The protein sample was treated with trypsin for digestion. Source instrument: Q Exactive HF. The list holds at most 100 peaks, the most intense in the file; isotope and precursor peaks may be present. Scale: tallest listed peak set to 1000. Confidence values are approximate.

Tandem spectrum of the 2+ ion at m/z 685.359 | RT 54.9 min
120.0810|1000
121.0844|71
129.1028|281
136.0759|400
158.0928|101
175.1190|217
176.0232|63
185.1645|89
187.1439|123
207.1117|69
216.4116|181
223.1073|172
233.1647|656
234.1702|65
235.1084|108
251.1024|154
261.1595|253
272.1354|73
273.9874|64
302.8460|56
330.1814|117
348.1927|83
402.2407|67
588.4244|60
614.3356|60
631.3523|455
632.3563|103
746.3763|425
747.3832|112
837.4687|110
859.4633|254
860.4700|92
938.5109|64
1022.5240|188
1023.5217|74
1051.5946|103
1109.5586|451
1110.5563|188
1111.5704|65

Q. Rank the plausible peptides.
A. {"LFSYLDTQLNR": "firm"}

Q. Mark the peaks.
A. 120.0810 [imm F]; 233.1647 [a2]; 631.3523 [y5]; 1109.5586 [y9]; 746.3763 [y6]; 136.0759 [imm Y]; 859.4633 [y7]; 261.1595 [b2]; 175.1190 [y1]; 1022.5240 [y8]; 1110.5563 [y9 13C]; 223.1073 [internal-SY-CO]; 251.1024 [internal-SY]; 330.1814 [b3-H2O]; 747.3832 [y6 13C]; 235.1084 [internal-FS]; 632.3563 [y5 13C]; 158.0928 [y1-NH3]; 860.4700 [y7 13C]; 348.1927 [b3]; 1023.5217 [y8 13C]; 272.1354 [y2-NH3]; 121.0844 [imm F 13C]; 207.1117 [internal-FS-CO]; 234.1702 [a2 13C]